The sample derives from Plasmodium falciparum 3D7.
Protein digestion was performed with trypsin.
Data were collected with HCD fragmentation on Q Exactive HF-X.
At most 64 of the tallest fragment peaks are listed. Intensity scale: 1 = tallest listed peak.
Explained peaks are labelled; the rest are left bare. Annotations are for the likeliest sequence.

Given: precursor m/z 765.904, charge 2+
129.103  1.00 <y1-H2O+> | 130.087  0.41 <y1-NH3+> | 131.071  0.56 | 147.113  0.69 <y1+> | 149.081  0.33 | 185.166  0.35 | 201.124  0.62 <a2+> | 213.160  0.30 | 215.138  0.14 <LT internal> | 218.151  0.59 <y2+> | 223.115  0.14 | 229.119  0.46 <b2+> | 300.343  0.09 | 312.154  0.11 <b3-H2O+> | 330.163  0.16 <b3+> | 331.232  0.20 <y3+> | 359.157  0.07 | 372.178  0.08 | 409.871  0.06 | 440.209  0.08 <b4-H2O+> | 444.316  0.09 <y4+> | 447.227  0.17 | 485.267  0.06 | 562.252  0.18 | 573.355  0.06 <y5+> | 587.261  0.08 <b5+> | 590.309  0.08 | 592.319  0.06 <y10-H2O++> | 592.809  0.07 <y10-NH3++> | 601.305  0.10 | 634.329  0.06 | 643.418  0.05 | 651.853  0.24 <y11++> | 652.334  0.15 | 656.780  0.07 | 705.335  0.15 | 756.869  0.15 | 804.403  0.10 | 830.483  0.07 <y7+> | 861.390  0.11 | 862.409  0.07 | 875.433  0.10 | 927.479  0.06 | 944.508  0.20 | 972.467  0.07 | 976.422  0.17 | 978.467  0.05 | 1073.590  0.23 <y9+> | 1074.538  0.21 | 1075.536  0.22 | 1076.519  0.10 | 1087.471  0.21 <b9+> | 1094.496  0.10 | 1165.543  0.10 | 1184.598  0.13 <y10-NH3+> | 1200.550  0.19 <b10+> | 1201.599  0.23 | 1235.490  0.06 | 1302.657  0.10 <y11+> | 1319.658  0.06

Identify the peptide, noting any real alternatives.
DLTQENKEELLAK (confidence 0.99)